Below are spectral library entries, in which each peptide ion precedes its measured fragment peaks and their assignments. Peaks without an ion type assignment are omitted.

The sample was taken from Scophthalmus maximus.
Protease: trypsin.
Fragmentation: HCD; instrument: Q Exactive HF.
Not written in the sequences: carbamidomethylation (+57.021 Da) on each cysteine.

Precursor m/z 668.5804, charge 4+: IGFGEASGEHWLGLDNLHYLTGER
(120.081,100) immonium F
(853.411,84) y23+++
(785.379,80) b15++
(738.378,45) y6
(834.407,44) y22+++
(110.071,29) immonium H
(723.356,29) y19+++
(171.113,27) b2
(694.351,27) y12++
(875.437,24) y7
(177.102,22) GF-CO internal
(750.890,21) y13++
(438.223,21) y7++
(1049.506,20) b19++ 13C
(575.315,19) y5
(843.931,17) y14++
(766.372,15) y20+++
(159.091,14) immonium W
(205.097,13) GF internal
(1084.539,13) y19++
(1049.012,13) b19++
(912.463,12) y15++
(551.784,12) y9++
(1177.562,11) y21++
(143.118,11) a2
(462.235,10) y4
(175.119,10) y1
(671.002,10) y17+++ 13C
(1005.504,9) y17++
(187.072,9) GE internal
(609.300,8) y10++
(1387.698,7) y12
(262.118,7) GFG internal
(486.253,6) y8-NH3++
(608.980,6) y15+++ 13C
(258.109,6) GEA internal
(670.667,6) y17+++
(334.141,5) FGE internal
(391.163,5) GFGE internal
(1217.594,5) y10
(608.644,5) y15+++
Estimated probability: 99%

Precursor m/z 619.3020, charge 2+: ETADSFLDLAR
(821.440,100) y7
(120.081,82) immonium F
(734.411,56) y6
(587.354,55) y5
(1007.516,53) y9
(936.479,50) y8
(474.268,45) y4
(175.119,38) y1
(203.103,23) a2
(359.239,21) y3
(213.087,20) b2-H2O
(504.268,16) y9++
(246.156,14) y2
Estimated probability: 90%